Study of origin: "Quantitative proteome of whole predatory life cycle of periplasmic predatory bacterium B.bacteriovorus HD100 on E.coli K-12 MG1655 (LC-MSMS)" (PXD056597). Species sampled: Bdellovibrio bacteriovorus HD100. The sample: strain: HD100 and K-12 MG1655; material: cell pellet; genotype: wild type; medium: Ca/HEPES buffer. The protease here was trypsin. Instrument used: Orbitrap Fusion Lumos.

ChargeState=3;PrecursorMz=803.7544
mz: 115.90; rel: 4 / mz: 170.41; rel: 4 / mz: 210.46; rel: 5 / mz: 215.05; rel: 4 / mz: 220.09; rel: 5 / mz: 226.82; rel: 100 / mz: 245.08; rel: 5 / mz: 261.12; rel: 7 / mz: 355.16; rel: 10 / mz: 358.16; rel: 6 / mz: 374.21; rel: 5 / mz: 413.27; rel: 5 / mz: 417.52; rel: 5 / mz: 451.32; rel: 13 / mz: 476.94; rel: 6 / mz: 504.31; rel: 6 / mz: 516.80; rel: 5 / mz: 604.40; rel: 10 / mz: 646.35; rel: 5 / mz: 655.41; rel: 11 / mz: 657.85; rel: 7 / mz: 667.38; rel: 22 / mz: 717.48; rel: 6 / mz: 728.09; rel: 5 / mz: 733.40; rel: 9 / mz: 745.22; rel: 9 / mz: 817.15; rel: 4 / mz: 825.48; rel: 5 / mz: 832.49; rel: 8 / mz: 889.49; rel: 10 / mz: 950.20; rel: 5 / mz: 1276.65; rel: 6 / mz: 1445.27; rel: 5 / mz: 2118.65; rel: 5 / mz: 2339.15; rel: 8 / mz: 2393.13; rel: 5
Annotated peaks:
- y1, 451.32
- b3, 604.40
- y3, 655.41
- b4, 717.48
- y5-CH4SO, 825.48
- y5, 889.49
- b9, 1276.65
Putative peptide: (tmtpro)-TVVLDEADEMLSM(ox)GFK(tmtpro) - fair; (tmtpro)-TVVLDEADEM(ox)LSMGFK(tmtpro) - speculative
Protein match: ATP-dependent RNA helicase (deaD, Q6MN50) | Organism: Bdellovibrio bacteriovorus | Measured neutral mass: 2408.241 Da